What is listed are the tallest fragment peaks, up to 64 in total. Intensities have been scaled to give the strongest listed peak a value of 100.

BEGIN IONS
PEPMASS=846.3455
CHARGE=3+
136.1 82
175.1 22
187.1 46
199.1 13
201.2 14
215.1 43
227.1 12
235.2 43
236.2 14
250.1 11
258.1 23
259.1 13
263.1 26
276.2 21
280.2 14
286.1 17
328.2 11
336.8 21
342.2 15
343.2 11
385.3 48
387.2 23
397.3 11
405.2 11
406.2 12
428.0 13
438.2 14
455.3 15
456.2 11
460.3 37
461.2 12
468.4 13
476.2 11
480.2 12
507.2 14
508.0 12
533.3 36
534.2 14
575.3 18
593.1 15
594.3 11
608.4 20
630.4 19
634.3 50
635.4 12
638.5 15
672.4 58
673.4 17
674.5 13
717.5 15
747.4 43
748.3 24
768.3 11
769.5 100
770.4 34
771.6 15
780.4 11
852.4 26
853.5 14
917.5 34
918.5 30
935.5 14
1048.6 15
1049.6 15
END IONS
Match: DVATS(ph)PIS(ph)PTENNTT(ph)PPDALTR, probability 0.50; alternatively DVATS(ph)PIS(ph)PTENNT(ph)TPPDALTR, probability 0.10; alternatively DVATSPIS(ph)PT(ph)ENNTT(ph)PPDALTR, probability 0.10; alternatively DVATS(ph)PISPT(ph)ENNTT(ph)PPDALTR, probability 0.05
The site of the modification is ambiguous.
Precursor neutral mass: 2536.015 Da
Peak assignments for the first candidate: 175.1 -> y1, 276.2 -> y2, 460.3 -> y4, 575.3 -> y5, 672.4 -> y6, 336.8 -> y6(2+), 769.5 -> y7, 385.3 -> y7(2+), 215.1 -> b2, 286.1 -> b3, 387.2 -> b4, 852.4 -> y8-98, 187.1 -> a2, 258.1 -> a3 or y2-18, 461.2 -> y4 isotope, 673.4 -> y6 isotope, 770.4 -> y7 isotope, 853.5 -> y8-98 isotope

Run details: The sample under study is from Mus musculus. MS instrument: Orbitrap Fusion Lumos. Low-resolution MS/MS; allow 0.5 m/z on fragment masses.